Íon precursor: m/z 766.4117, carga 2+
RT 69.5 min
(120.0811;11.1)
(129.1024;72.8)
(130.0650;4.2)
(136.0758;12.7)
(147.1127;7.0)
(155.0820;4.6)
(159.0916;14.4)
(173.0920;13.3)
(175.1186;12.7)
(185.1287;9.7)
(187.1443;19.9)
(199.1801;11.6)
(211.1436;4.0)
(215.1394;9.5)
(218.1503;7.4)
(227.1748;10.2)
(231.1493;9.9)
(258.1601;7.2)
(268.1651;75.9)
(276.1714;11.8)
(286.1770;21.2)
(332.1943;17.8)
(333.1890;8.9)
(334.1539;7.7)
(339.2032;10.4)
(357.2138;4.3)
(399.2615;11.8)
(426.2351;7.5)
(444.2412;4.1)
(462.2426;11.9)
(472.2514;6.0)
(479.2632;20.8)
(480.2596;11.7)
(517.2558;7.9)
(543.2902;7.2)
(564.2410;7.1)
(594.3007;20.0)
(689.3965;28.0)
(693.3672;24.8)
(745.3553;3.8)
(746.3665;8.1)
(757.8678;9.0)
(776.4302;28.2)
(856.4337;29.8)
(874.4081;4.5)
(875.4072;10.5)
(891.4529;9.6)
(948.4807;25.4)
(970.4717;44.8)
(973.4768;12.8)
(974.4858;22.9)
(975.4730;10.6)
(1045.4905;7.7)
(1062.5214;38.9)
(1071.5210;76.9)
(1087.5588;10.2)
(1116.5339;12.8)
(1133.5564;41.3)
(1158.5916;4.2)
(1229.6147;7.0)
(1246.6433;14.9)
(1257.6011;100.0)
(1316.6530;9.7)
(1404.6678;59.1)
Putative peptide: ATILANGDSPLFNAK, probability 99%
Mods: none | Mass error: +3.0 ppm | Protein: Lipid II isoglutaminyl synthase (glutamine-hydrolyzing) subunit MurT (murT, A0AAX1K405) | Location: 161-175 | Observed mass: 1530.809 Da | Residues the ladder does not order: A1-T2, P10-L11
Peak labels:
y1 +K 147.11
y2 +A 218.15
y3 +N 332.19
y4 +F 479.26
y6 +PL 689.40
y7 +S 776.43
y8 +D 891.45
y9 +G 948.48
y10 +N 1062.52
y11 +A 1133.56
y12 +L 1246.64
b2 +AT 173.09
b3 +I 286.18
b4 +L 399.26
y1-H2O 129.10
y10-NH3 1045.49
y11-NH3 1116.53
y12-NH3 1229.61
b2-H2O 155.08
b3-H2O 268.17
int(PLFNA) 543.29
Imm-F 120.08
Probable second peptide in the scan: KFWTNYVNFTGR (2+), giving y1 175.12, b2 276.17, y3 333.19, y4 480.26, y5 594.30, y6 693.37, y7 856.43, y8 970.47, y9 1071.52, y10 1257.60, y11 1404.67

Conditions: The biological material was derived from Streptococcus mutans serotype C. Sample conditions: material: cytoplasmic membrane; medium: Terleckyj defined medium; genotype: srtA deletion. Digestion protease: trypsin. The measurements were made on Q Exactive HF.